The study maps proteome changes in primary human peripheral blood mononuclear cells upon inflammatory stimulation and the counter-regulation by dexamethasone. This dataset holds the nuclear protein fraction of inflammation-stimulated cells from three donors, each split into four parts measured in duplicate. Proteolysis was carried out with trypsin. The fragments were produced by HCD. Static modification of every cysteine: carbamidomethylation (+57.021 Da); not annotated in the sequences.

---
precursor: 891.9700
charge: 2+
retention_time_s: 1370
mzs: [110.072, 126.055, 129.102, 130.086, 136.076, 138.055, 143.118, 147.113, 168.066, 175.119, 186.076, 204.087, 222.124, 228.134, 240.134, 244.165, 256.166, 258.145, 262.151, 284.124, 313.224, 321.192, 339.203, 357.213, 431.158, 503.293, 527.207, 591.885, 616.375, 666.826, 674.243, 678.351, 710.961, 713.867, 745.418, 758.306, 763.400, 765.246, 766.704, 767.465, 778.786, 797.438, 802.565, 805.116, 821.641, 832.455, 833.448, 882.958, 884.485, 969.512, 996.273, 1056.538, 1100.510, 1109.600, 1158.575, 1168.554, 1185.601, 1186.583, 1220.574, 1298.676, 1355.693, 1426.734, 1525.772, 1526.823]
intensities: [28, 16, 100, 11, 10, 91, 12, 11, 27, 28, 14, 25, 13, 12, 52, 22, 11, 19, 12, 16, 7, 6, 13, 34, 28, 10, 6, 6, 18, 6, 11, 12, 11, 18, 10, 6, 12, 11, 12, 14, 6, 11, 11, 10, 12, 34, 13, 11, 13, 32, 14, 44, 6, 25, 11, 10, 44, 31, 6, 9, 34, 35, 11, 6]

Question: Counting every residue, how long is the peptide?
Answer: The peptide is 16 residues long.

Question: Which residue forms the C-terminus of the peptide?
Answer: R (arginine).

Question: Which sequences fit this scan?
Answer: {"EKVAGIESHSELQISR": "high"}

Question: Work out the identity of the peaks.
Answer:
110.072	immonium H
175.119	y1
228.134	internal VAG
240.134	b2-H2O
258.145	b2
262.151	y2
339.203	b3-H2O
357.213	b3
503.293	y4
616.375	y5
678.351	y12++
713.867	y13++
745.418	y6
763.400	y14++
832.455	y7
882.958	precursor-H2O++
969.512	y8
1056.538	y9
1168.554	y10-NH3
1298.676	y11
1355.693	y12
1426.734	y13